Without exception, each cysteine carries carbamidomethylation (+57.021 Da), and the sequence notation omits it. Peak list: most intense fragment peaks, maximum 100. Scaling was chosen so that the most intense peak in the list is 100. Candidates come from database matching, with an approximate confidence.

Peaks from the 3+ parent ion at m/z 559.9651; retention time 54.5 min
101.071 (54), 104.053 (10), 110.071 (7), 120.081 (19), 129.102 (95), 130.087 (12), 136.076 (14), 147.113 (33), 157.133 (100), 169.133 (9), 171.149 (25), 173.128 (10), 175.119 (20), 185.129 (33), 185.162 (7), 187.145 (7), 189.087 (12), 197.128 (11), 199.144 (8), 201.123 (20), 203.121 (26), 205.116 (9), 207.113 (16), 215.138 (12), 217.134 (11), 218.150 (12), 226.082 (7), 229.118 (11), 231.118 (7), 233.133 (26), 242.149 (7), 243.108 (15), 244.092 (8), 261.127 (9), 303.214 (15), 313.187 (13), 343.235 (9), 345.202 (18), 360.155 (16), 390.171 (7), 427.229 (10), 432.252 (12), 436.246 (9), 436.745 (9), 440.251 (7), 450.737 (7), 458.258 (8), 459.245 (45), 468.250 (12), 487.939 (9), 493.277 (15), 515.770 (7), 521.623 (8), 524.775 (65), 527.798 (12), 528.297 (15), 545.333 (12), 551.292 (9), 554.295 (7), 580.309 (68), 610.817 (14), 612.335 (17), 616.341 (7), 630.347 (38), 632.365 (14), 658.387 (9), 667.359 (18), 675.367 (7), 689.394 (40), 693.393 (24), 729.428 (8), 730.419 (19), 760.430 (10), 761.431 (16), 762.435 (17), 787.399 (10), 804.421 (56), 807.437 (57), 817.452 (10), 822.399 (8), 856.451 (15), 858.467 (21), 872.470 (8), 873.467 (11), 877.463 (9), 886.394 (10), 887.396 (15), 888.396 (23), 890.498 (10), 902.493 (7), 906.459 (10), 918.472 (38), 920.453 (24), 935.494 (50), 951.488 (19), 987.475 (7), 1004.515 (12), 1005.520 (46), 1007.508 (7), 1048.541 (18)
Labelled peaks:
- y1, 175.119
- y2, 303.214
- y3, 432.252
- y6, 689.394
- y6++, 345.202
- y7, 804.421
- y8, 951.488
- y9, 1048.541
- y9++, 524.775
- y11++, 610.817
- y12++, 667.359
- y13+++, 487.939
- y14+++, 521.623
- b4, 458.258
- b6, 630.347
- y7-NH3, 787.399
- y9-H2O++, 515.770
- y10-H2O++, 551.292
- b4-H2O, 440.251
- b6-H2O, 612.335
- b8-H2O, 856.451
- a2, 189.087
- prec-NH3+++, 554.295
- internal-TKL, 343.235
- internal-PFD, 360.155
- Imm-F, 120.081
Peptide candidates: {"DTKLTAPFDGSIEKR": "near certain"}
Modified residues: none | Molecular formula: C73H120N20O25 | Calculated mass: 1676.8733 Da | Precursor error: +0.1 ppm | Bond coverage: 11 of 14 | Neutral mass: 1676.873 Da | Order not fixed by the main ion series: T5-A6, G10-I12

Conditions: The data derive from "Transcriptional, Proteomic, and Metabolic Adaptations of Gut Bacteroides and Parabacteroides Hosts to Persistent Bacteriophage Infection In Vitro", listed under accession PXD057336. The digesting enzyme was trypsin. Acquisition details: instrument Orbitrap Exploris 480, fragmentation HCD.